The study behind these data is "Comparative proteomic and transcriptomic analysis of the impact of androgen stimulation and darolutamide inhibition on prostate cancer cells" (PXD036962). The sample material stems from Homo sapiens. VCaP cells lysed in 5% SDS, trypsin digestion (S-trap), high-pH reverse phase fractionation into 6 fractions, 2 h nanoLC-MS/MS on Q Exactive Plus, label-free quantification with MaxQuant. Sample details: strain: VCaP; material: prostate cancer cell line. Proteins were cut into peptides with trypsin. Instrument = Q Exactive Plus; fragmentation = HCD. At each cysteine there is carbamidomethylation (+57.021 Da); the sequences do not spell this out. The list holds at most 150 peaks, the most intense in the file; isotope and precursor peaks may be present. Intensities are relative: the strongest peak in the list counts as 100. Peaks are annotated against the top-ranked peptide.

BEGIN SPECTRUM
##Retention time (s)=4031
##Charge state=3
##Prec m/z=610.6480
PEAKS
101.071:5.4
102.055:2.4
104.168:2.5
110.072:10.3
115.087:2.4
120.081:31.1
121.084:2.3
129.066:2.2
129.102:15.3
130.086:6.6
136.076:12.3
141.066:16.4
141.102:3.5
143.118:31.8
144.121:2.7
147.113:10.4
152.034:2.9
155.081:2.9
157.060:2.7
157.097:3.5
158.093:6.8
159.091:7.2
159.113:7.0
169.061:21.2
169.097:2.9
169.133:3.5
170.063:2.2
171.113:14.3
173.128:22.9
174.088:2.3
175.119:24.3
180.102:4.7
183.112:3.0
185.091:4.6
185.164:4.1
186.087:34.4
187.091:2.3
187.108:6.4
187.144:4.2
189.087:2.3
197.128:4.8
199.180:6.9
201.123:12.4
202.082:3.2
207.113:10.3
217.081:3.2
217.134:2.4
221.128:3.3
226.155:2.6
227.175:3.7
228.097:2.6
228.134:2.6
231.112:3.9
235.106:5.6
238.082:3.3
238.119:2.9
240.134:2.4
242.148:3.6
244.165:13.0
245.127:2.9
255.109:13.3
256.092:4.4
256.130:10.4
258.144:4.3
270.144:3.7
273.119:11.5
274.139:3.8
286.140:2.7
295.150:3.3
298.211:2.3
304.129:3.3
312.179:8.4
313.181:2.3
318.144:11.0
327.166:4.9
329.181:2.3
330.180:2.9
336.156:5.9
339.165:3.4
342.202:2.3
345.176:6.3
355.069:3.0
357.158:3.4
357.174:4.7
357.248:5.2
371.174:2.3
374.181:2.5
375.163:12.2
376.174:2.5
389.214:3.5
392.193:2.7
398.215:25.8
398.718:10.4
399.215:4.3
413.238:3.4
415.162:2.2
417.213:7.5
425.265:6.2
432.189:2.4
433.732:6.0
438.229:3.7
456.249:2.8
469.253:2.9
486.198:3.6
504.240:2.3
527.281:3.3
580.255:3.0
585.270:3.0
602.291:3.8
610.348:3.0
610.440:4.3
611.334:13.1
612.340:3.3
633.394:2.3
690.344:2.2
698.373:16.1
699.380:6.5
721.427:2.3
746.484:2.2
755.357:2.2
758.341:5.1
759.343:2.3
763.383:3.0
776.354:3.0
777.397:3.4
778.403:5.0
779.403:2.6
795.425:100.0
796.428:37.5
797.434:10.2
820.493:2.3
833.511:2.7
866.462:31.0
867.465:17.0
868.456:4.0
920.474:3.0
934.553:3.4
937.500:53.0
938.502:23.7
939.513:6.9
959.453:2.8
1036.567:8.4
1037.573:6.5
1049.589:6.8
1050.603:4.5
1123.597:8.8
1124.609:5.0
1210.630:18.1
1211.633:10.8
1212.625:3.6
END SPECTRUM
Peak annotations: 110.072 (H immonium) | 120.081 (F immonium) | 121.084 (F immonium 13C) | 141.102 (int. AP-CO) | 143.118 (int. VA-CO) | 144.121 (int. VA-CO 13C) | 157.097 (int. PS-CO) | 158.093 (a2+) | 159.091 (W immonium) | 159.113 (int. VS-CO) | 169.061 (b2-NH3+) | 169.097 (int. AP) | 170.063 (b2-NH3+ 13C) | 171.113 (int. VA) | 173.128 (int. TV-CO) | 174.088 (int. NS-CO) | 175.119 (y1+) | 183.112 (int. TV-H2O) | 185.091 (int. PS) | 186.087 (b2+) | 187.091 (b2+ 13C) | 187.108 (int. VS) | 201.123 (int. TV) | 202.082 (int. NS) | 207.113 (int. SF-CO) | 235.106 (int. SF) | 238.119 (int. APS-H2O) | 240.134 (int. AAP) | 242.148 (int. VAA) | 245.127 (a3+) | 255.109 (b3-H2O+) | 256.092 (b3-NH3+) | 256.130 (int. APS) | 258.144 (int. SVA) | 273.119 (b3+) | 274.139 (int. VSS) | 295.150 (y2-NH3+) | 312.179 (y2+) | 313.181 (y2+ 13C) | 318.144 (int. SFT-H2O) | 327.166 (int. AAPS) | 329.181 (int. SVAA) | 336.156 (int. SFT) | 345.176 (int. SSVA) | 371.174 (int. PSW) | 389.214 (y6-H2O++) | 398.215 (y6++) | 398.718 (y6++ 13C) | 425.265 (y3+) | 433.732 (y7++) | 469.253 (y8++) | 602.291 (b6-H2O+) | 698.373 (y5+) | 699.380 (y5+ 13C) | 776.354 (b8-H2O+) | 778.403 (y6-NH3+) | 779.403 (y6-NH3+ 13C) | 795.425 (y6+) | 796.428 (y6+ 13C) | 797.434 (y6+ 13C2) | 866.462 (y7+) | 867.465 (y7+ 13C) | 920.474 (y8-NH3+) | 937.500 (y8+) | 938.502 (y8+ 13C) | 939.513 (y8+ 13C2) | 1036.567 (y9+) | 1037.573 (y9+ 13C) | 1123.597 (y10+) | 1124.609 (y10+ 13C) | 1210.630 (y11+) | 1211.633 (y11+ 13C)
Peptide call: ANSFTVSSVAAPSWLHR (prob. 0.99)
Mods: none
Molecular formula: C82H124N24O24
Calculated monoisotopic mass: 1828.9220 Da
Precursor error: +0.1 ppm
Backbone bonds with an ion: 12 of 16
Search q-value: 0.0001
Order not fixed by the main ion series: A1-N2, F4-V6, S13-W14